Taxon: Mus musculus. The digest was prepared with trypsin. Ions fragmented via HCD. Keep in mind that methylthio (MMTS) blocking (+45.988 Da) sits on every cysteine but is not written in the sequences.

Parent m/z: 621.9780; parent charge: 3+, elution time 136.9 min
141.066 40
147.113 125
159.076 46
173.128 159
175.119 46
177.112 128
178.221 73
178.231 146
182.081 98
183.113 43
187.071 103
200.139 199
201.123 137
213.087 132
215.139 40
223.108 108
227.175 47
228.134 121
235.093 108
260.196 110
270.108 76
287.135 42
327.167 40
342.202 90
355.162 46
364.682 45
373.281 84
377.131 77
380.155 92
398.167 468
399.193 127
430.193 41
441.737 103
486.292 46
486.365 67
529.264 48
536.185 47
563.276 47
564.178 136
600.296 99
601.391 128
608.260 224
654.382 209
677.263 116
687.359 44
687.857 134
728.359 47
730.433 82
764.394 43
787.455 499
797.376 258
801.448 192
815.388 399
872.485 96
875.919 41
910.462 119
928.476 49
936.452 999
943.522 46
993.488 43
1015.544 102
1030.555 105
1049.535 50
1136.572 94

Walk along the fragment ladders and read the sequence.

Charge 3+ and m/z 621.9780 put the neutral mass of the precursor at 1862.912 Da.

The y ladder begins at 19.018 (water plus a proton) and is read from the C-terminus:
y1 147.113: +128.095 = K
y2 260.196: +113.083 = L/I
y3 373.281: +113.085 = L/I
y4 486.365: +113.084 = L/I
y5 601.391: +115.026 = D
y6 730.433: +129.042 = E
y7 787.455: +57.022 = G
y8 936.452: +148.997 = C(+45.99)
y9 1049.535: +113.083 = L/I
y10 1136.572: +87.037 = S
Step from the last y ion to MH+: 727.35 = a gap, not read here

b ions, from the N-terminus, starting at a proton (1.007):
b(n) 187.071: +186.064 = a gap that fits W, or A + D, or E + G (order open)
b(n) 430.193: +243.122 = a gap that fits D + K, or R + S (order open)
b(n) 529.264: +99.071 = V
b(n) 600.296: +71.032 = A
b(n) 728.359: +128.063 = Q
b(n) 815.388: +87.029 = S
b(n) 928.476: +113.088 = L/I

Putting the steps together: {186.064}{243.122}VAQSLCGEDLLLK. This is not a full sequence. Each L may be isoleucine.

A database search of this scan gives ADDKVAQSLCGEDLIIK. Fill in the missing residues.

Gap 186.064 -> AD (186.064)
Gap 243.122 -> DK (243.122)
Total: 1862.912 Da calculated, 1862.912 Da from the precursor.

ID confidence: 99%
Peak labels: y1 (147.113), a2 (159.076), int. SL-CO (173.128), int. SL-H2O (183.113), b2 (187.071), int. SL (201.123), int. LI (227.175), y2 (260.196), int. AQS (287.135), int. DLI (342.202), b7++ (364.682), y3 (373.281), b8-H2O++ (399.193), b4 (430.193), y4 (486.365), b5 (529.264), b6 (600.296), y5 (601.391), b7 (728.359), y6 (730.433), y7 (787.455), b8-H2O (797.376), b8 (815.388), b9-H2O (910.462), b9 (928.476), y8 (936.452), y9 (1049.535), y10 (1136.572)